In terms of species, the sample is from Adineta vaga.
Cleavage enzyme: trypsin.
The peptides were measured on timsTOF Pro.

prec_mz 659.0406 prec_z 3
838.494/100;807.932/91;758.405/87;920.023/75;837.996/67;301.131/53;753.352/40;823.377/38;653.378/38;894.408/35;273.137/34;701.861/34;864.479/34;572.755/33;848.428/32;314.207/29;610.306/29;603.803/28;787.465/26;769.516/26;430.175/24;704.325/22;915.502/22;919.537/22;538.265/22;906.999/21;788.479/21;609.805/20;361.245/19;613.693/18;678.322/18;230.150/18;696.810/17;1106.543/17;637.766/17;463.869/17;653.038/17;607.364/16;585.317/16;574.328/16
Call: HYTYLDTVGRPVIVITK
Estimated confidence: confident, 99%
PTMs: none; Molecular formula: C92H147N23O25; Calculated monoisotopic mass: 1974.0938 Da; Share of listed intensity explained: 59%; Bonds covered: 10 of 16; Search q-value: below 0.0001; Observed mass: 1974.100 Da; Stretches of unproven order: Y4-L5, D6-T7, V8-R10, P11-V12, T16-K17
Peak labels:
  230.150 y2-H2O
  273.137 a2
  301.131 b2
  314.207 VIT internal
  361.245 y3
  603.803 b10^2
  653.038 parent-H2O^3
  653.378 parent-H2O^3 isotope
  678.322 b5
  701.861 b12^2
  758.405 b13^2
  769.516 y7
  787.465 y14^2
  807.932 b14^2
  837.996 y15^2
  838.494 y15^2 isotope
  864.479 b15^2
  894.408 b7
  919.537 y16^2